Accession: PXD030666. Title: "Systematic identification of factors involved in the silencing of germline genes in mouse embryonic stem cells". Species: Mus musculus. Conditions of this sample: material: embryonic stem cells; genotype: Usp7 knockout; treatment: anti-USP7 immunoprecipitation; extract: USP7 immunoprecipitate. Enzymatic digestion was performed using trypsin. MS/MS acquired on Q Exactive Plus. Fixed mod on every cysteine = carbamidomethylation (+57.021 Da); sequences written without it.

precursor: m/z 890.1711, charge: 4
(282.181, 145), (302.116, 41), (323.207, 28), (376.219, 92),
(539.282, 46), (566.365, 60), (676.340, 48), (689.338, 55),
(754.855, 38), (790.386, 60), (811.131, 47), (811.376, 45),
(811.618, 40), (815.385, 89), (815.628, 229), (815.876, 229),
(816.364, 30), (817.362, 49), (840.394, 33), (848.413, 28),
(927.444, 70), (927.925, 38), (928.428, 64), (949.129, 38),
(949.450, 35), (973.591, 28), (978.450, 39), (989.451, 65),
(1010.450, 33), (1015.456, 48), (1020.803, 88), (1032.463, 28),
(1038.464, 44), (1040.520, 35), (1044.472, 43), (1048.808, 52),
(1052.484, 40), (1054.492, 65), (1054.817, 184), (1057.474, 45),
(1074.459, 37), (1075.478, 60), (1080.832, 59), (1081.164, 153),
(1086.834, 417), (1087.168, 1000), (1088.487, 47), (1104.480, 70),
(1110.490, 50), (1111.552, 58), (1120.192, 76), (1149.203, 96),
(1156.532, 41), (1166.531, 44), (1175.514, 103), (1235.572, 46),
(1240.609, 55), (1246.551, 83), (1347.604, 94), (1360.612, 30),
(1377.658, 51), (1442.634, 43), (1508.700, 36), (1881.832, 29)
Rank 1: LSVPTSEWQRGDVFTCSVMHEALHNHYTQK - 99%
Calculated mass: 3556.6616 Da | Intensity explained: 51% | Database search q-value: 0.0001 | Neutral mass: 3556.655 Da | Residues whose order the peaks leave open: L1-V3, S6-F14, C16-V18, T28-K30
Matched peaks:
(282.181, 145) b3-H2O, (302.116, 41) unknown, (323.207, 28) unknown, (376.219, 92) y3,
(539.282, 46) y4, (566.365, 60) unknown, (676.340, 48) y5, (689.338, 55) y11^2,
(754.855, 38) y12^2, (790.386, 60) y6, (811.131, 47) unknown, (811.376, 45) unknown,
(811.618, 40) unknown, (815.385, 89) unknown, (815.628, 229) unknown, (815.876, 229) unknown,
(816.364, 30) b21^3, (817.362, 49) unknown, (840.394, 33) unknown, (848.413, 28) unknown,
(927.444, 70) y7, (927.925, 38) y15^2, (928.428, 64) y15^2 isotope, (949.129, 38) unknown,
(949.450, 35) unknown, (973.591, 28) unknown, (978.450, 39) y16^2, (989.451, 65) unknown,
(1010.450, 33) unknown, (1015.456, 48) unknown, (1020.803, 88) y25^3, (1032.463, 28) unknown,
(1038.464, 44) unknown, (1040.520, 35) y8, (1044.472, 43) unknown, (1048.808, 52) unknown,
(1052.484, 40) unknown, (1054.492, 65) y26^3, (1054.817, 184) y26^3 isotope, (1057.474, 45) unknown,
(1074.459, 37) unknown, (1075.478, 60) unknown, (1080.832, 59) unknown, (1081.164, 153) unknown,
(1086.834, 417) y27^3, (1087.168, 1000) y27^3 isotope, (1088.487, 47) unknown, (1104.480, 70) unknown,
(1110.490, 50) unknown, (1111.552, 58) y9, (1120.192, 76) unknown, (1149.203, 96) unknown,
(1156.532, 41) unknown, (1166.531, 44) unknown, (1175.514, 103) unknown, (1235.572, 46) unknown,
(1240.609, 55) y10, (1246.551, 83) unknown, (1347.604, 94) unknown, (1360.612, 30) unknown,
(1377.658, 51) y11, (1442.634, 43) unknown, (1508.700, 36) y12, (1881.832, 29) unknown